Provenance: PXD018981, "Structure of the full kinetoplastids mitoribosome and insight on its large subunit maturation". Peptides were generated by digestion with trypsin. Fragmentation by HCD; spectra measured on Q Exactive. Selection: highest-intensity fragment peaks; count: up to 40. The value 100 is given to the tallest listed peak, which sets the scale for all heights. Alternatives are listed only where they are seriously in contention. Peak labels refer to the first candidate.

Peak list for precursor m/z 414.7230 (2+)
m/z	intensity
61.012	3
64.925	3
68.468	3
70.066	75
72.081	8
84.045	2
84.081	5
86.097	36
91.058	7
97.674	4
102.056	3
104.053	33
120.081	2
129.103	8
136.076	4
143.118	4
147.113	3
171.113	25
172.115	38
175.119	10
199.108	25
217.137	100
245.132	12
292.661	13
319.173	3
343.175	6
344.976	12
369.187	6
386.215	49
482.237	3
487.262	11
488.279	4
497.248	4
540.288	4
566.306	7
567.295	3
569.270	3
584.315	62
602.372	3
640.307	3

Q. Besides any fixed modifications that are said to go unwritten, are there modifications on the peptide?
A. None.

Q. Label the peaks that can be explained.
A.
175.119,y1
386.215,y3
487.262,y4
584.315,y5
292.661,y5++
245.132,b2
540.288,b5
369.187,y3-NH3
566.306,y5-H2O
217.137,a2
171.113,PT-CO internal
199.108,PT internal
70.066,imm. P
86.097,imm. L/I
104.053,imm. M

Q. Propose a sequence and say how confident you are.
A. MLPTPNR
How sure: 0.99

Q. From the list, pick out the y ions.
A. y1, y3, y4 and y5.

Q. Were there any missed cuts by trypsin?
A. It has none.